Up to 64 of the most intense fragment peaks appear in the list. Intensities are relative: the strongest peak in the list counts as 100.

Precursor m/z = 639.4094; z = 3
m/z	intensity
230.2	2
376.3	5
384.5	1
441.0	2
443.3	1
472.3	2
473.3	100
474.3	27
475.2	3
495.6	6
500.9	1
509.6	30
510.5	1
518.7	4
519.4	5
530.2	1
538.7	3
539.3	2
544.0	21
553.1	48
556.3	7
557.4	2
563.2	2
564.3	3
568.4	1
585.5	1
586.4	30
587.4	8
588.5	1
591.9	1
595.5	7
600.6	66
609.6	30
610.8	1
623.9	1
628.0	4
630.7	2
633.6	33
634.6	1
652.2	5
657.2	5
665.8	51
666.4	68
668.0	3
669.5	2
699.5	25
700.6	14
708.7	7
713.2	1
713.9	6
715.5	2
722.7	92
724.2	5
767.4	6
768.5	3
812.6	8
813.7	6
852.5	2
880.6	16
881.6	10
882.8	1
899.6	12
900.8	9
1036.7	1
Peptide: (tmt)-GGVLPNIHSILLPK(tmt)
Confidence: confident, 99%
PTMs: a TMT 6/10/11-plex tag on the N-terminus and a TMT 6/10/11-plex tag on K14; Calculated monoisotopic mass: 1915.2024 Da; Precursor mass error: +2.0 ppm; Share of listed intensity explained: 69%; Cleavages seen: 9 of 13; Observed mass: 1915.206 Da; Cleavage: one end was not made by the enzyme
Ion assignments: y1 +K(tmt) (376.3); y2 +P (473.3); y3 +L (586.4); y4 +L (699.5); y5 +I (812.6); y6 +S (899.6); y7 +H (1036.7); b4 (556.3); b6 +PN (767.4); b7 +I (880.6); b7 2+ (441.0); b8 2+ +H (509.6); b9 2+ +S (553.1); b10 2+ +I (609.6); b11 2+ +L (665.8); b12 2+ +L (722.7); b9-H2O 2+ or y13 3+ (544.0); precursor-H2O 3+ (633.6); y2 13C (474.3); b4 13C (557.4); y3 13C (587.4); y4 13C (700.6); b6 13C (768.5)

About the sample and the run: Sampled organism(s): Paratrimastix pyriformis. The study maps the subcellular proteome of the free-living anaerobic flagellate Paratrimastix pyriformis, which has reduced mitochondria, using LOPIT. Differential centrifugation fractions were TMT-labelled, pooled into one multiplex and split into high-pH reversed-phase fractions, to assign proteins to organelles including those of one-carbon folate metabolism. Enzymatic digestion was performed using trypsin. Note that the data were acquired on Orbitrap Fusion with CID fragmentation. The fragment scans are low resolution (about ±0.5 m/z).